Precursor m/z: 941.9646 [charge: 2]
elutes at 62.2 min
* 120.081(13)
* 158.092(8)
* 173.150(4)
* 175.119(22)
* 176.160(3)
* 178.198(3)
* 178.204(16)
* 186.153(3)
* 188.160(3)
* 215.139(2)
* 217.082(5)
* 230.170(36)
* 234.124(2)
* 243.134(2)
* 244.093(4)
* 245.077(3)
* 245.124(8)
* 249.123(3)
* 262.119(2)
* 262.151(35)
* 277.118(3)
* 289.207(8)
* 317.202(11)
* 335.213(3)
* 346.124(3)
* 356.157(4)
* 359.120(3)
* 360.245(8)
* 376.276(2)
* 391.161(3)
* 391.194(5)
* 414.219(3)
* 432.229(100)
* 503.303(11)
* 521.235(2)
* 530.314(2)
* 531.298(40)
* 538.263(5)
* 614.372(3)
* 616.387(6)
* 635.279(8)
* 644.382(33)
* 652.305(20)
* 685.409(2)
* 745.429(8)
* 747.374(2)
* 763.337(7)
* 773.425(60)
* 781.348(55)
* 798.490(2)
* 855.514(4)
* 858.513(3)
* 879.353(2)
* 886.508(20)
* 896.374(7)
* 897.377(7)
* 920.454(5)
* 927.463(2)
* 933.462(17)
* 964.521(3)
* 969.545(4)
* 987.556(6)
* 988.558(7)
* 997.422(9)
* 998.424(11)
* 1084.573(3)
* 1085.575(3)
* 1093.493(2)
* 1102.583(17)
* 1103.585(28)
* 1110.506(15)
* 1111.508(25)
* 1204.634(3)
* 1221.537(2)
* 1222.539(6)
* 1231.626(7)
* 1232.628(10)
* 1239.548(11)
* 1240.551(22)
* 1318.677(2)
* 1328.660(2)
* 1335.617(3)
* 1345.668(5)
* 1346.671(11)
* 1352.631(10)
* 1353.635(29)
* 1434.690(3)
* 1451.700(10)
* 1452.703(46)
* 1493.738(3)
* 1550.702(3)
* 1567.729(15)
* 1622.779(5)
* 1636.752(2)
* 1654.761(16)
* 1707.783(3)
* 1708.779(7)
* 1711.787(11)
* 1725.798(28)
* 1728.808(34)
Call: (+229.16)-SDVLELTDENFESR
Posterior probability: 0.99
PTMs: a TMT 6/10/11-plex tag on the N-terminus; Formula: C77[13C]4H128N19[15N]O31; Monoisotopic mass: 1881.9159 Da; Bonds covered: 13 of 13; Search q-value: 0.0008; From protein: Protein disulfide-isomerase A3 (Pdia3, P27773); Position in protein: 25-38; Species: Mus musculus; Neutral mass: 1881.915 Da
Peaks accounted for:
120.081  imm F
158.092  y1-NH3+
175.119  y1+
215.139  int. LT
217.082  int. TD
230.170  tag ion
234.124  int. NF-CO
243.134  int. LE
244.093  int. EN
245.077  int. DE
245.124  y2-NH3+
249.123  int. FE-CO
262.119  int. NF
262.151  y2+
277.118  int. FE
289.207  a1+
317.202  b1+
346.124  int. TDE
359.120  int. DEN
391.161  int. ENF
391.194  y3+
414.219  b2-H2O+
432.229  b2+
503.303  a3+
521.235  y4-NH3+
531.298  b3+
538.263  y4+
616.387  a4+
635.279  y5-NH3+
644.382  b4+
652.305  y5+
745.429  a5+
763.337  y6-H2O+
773.425  b5+
781.348  y6+
858.513  a6+
879.353  y7-NH3+
886.508  b6+
896.374  y7+
897.377  y7+ iso1
969.545  b7-H2O+
987.556  b7+
988.558  b7+ iso1
997.422  y8+
998.424  y8+ iso1
1084.573  b8-H2O+
1085.575  b8-H2O+ iso1
1102.583  b8+
1110.506  y9+
1221.537  y10-H2O+
1231.626  b9+
1232.628  b9+ iso1
1239.548  y10+
1335.617  y11-NH3+
1345.668  b10+
1352.631  y11+
1451.700  y12+

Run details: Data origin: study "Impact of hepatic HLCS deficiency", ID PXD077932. Taxonomy: Mus musculus. Recorded for this sample: run type: fraction series; material: liver; genotype: Hlcs floxed; time: 24 h fasted; tmt mix: eGFP-injected control and iCre-injected Hlcs liver knockout; fraction: 12. The protein sample was treated with trypsin for digestion. Run on Orbitrap Fusion Lumos, fragmented with HCD.